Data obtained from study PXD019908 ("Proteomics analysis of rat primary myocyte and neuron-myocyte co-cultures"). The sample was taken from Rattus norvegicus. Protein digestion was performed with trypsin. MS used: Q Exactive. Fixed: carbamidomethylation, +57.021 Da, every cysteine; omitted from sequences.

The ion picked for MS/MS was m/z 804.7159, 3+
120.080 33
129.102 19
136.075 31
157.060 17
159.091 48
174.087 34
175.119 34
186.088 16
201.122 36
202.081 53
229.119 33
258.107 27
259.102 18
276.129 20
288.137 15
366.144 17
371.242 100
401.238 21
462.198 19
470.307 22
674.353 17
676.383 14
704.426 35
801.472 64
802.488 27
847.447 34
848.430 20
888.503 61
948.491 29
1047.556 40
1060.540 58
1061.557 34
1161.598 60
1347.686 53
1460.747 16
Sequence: NSGQEASFMIWTGDSPPHVPVR (confidence 0.99)
Modifications: none
Theoretical neutral mass: 2411.1328 Da
Mass error: -2.9 ppm
Share of listed intensity explained: 66%
Protein match: Cyclic GMP-AMP phosphodiesterase SMPDL3A (Smpdl3a, Q641Z7)
Protein positions: 94-115
Organism: Rattus norvegicus
Order taken from the database: N1-S2, Q4-M9, G13-D14, P17-H18, P20-V21
Fragment matches: 120.080 -> imm. F, 159.091 -> imm. W, 174.087 -> a2, 175.119 -> y1, 186.088 -> internal-GQ, 202.081 -> b2, 258.107 -> internal-QE, 259.102 -> b3, 371.242 -> y3, 401.238 -> y7²⁺, 470.307 -> y4, 674.353 -> y12²⁺, 704.426 -> y6, 801.472 -> y7, 888.503 -> y8, 1060.540 -> y10, 1161.598 -> y11, 1347.686 -> y12, 1460.747 -> y13